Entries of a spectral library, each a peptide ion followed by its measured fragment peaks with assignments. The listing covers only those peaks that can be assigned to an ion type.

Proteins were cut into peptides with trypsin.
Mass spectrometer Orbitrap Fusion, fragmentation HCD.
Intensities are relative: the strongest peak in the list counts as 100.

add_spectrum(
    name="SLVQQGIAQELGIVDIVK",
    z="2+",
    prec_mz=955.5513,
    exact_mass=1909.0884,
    mz=[173.128, 201.123, 228.134, 242.150, 246.181, 257.124, 299.171, 300.192, 313.187, 314.146, 328.187, 356.192, 359.265, 427.230, 428.250, 474.292, 556.308, 573.360, 595.317, 596.308, 613.330, 686.443, 726.413, 743.465, 796.953, 797.452, 856.549, 985.590, 1054.546, 1096.622, 1113.649, 1184.686, 1297.768, 1354.790, 1465.824, 1482.847, 1593.883, 1610.901],
    rel_int=[51, 71, 49, 8, 24, 31, 11, 41, 8, 11, 9, 13, 16, 7, 20, 40, 11, 32, 11, 8, 23, 10, 10, 50, 14, 18, 34, 30, 8, 21, 32, 100, 20, 76, 23, 23, 11, 8],
    assignment=["a2", "b2", "internal-VQ", "internal-GIA", "y2", "internal-QQ", "internal-QGI", "b3", "internal-IAQ", "internal-QQG", "internal-IVD", "internal-VQQ", "y3", "internal-QQGI", "b4", "y4", "b5", "y5", "b6-H2O", "b6-NH3", "b6", "y6", "b7", "y7", "y15-H2O^2", "b8", "y8", "y9", "b10", "y10-NH3", "y10", "y11", "y12", "y13", "y14-NH3", "y14", "y15-NH3", "y15"]
)
Probability correct: 0.99

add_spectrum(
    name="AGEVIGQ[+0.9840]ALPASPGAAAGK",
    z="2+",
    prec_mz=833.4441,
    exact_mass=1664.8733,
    mz=[147.112, 200.102, 204.134, 226.118, 258.108, 258.144, 275.171, 286.139, 297.155, 300.155, 329.181, 357.176, 371.191, 442.265, 470.259, 571.318, 658.351, 727.361, 808.431, 826.439, 939.523, 1010.561, 1139.613, 1196.621, 1309.706, 1310.718, 1311.713],
    rel_int=[16, 8, 7, 10, 44, 12, 9, 10, 6, 6, 26, 44, 12, 7, 8, 50, 15, 13, 7, 100, 21, 16, 6, 37, 8, 8, 9],
    assignment=["y1", "internal-GAA", "y2", "internal-PGA", "b3", "y3-NH3", "y3", "internal-GEV", "internal-PGAA", "internal-IGQ[+0.9840]", "y4-NH3", "b4", "internal-IGQ[+0.9840]A", "a5", "b5", "y7", "y8", "b8", "y10-H2O", "y10", "y11", "y12", "y13", "y14", "y15", "y15 13C", "y15 13C2"]
)
Probability correct: 0.99

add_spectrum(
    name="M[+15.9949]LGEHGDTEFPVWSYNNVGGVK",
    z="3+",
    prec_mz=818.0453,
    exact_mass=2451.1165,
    mz=[159.091, 197.128, 228.170, 233.131, 303.202, 360.224, 459.292, 493.699, 567.232, 573.334, 615.758, 651.335, 660.340, 660.837, 687.377, 756.301, 850.437, 937.471, 986.387, 1069.457, 1115.437, 1123.551, 1133.454, 1319.672, 1329.573],
    rel_int=[68, 33, 10, 8, 9, 29, 10, 8, 13, 19, 16, 11, 8, 9, 14, 8, 30, 52, 37, 15, 8, 55, 100, 8, 37],
    assignment=["imm. W", "b2-CH4SO", "y2-H2O", "a2", "y3", "y4", "y5", "b9^2", "b10^2", "y6", "b11^2", "y12-H2O^2", "y12^2", "y12^2 13C", "y7", "b7", "y8", "y9", "b9", "b10-CH4SO", "b10-H2O", "y10", "b10", "y12", "b12"]
)
Probability correct: 0.95
Competing matches: MLGEH[+15.9949]GDTEFPVWSYNNVGGVK (0.05)